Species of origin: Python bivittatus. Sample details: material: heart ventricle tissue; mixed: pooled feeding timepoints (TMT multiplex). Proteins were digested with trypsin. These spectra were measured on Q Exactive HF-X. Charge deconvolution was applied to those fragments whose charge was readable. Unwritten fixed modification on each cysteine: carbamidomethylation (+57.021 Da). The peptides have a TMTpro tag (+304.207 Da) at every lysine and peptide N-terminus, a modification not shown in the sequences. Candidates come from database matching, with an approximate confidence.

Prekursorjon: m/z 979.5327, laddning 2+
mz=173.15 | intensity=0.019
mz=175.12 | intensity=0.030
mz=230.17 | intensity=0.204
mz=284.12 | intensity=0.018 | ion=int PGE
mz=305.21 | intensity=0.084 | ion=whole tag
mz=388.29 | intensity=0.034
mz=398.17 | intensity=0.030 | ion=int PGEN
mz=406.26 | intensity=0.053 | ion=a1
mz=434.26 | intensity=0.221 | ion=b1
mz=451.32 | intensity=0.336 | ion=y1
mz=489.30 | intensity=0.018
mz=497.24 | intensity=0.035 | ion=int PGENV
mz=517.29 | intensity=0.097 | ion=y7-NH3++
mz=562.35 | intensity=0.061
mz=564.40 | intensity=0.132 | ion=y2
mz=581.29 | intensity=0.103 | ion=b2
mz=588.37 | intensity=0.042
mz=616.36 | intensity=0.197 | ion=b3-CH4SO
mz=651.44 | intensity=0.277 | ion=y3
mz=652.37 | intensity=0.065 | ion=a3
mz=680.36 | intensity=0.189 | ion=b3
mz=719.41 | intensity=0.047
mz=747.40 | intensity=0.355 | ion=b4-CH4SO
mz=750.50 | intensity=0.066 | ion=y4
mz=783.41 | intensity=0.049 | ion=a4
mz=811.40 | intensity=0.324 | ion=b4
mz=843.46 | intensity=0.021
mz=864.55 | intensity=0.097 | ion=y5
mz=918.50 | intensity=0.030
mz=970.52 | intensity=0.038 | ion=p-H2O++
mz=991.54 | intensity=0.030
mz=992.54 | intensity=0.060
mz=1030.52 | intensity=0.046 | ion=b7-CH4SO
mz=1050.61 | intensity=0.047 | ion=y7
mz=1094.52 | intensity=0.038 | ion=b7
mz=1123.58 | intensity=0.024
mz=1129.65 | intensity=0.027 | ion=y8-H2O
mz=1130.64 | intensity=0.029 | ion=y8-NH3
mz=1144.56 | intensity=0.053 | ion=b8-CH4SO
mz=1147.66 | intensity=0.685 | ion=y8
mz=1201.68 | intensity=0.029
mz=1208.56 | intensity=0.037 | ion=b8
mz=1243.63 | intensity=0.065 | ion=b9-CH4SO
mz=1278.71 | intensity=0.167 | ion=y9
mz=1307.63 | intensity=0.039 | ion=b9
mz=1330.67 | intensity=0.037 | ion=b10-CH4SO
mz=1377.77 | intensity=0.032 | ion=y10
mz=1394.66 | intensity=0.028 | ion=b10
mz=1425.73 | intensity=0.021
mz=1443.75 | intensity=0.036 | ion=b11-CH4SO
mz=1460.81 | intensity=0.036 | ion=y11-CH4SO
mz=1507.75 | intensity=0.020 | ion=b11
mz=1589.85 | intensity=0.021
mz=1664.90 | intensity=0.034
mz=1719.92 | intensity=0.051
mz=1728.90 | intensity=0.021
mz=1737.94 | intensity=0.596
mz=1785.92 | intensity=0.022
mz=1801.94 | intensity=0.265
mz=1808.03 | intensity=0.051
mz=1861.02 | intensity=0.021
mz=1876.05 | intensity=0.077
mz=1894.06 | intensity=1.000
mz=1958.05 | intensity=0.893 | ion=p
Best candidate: EM(ox)VMPGENVSLK (prob. 0.99)
Mods: oxidation on M2 | Precursor mass error: -0.1 ppm | Explained intensity: 64% | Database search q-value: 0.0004 | From protein: Elongation factor Tu (TUFM, A0A9F2NV72) | Organism: Python bivittatus | Measured neutral mass: 1957.051 Da | Residues whose order the peaks leave open: G6-E7